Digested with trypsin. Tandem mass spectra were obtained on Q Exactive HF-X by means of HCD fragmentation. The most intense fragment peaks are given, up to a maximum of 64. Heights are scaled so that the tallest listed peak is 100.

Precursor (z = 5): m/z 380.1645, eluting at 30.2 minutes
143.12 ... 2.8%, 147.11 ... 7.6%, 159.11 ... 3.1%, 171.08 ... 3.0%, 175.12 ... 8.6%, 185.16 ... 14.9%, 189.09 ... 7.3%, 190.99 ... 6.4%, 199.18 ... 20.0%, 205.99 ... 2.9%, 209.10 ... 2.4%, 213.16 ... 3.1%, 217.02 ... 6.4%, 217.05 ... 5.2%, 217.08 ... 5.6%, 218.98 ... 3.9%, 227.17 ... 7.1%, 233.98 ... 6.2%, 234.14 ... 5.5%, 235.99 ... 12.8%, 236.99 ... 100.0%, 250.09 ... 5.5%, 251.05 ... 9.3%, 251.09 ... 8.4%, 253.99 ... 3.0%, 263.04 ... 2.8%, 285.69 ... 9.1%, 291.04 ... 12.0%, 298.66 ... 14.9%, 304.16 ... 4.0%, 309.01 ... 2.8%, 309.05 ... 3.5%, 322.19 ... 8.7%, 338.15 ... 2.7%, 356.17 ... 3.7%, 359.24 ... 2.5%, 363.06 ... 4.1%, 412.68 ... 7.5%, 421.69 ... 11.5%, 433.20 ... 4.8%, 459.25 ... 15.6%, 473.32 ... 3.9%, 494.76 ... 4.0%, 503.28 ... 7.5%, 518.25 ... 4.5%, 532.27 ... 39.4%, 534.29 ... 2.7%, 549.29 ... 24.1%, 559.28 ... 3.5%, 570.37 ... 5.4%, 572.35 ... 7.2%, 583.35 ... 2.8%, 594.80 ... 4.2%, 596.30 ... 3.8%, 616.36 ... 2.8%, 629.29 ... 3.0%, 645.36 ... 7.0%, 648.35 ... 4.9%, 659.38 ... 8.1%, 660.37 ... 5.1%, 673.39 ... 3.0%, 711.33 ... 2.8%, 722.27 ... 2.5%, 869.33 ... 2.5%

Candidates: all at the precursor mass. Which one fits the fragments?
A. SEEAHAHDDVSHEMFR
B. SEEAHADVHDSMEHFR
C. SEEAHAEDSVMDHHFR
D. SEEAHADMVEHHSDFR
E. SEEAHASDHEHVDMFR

C.

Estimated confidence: 99%
Identified fragments: y1 +R (175.12), y2 +F (322.19), y3 +H (459.25), y4 +H (596.30), y4(2+) (298.66), y5 +D (711.33), y5(2+) (356.17), y6(2+) +M (421.69), b2 +SE (217.08), b8 (869.33), y6-18(2+) (412.68), a2 (189.09)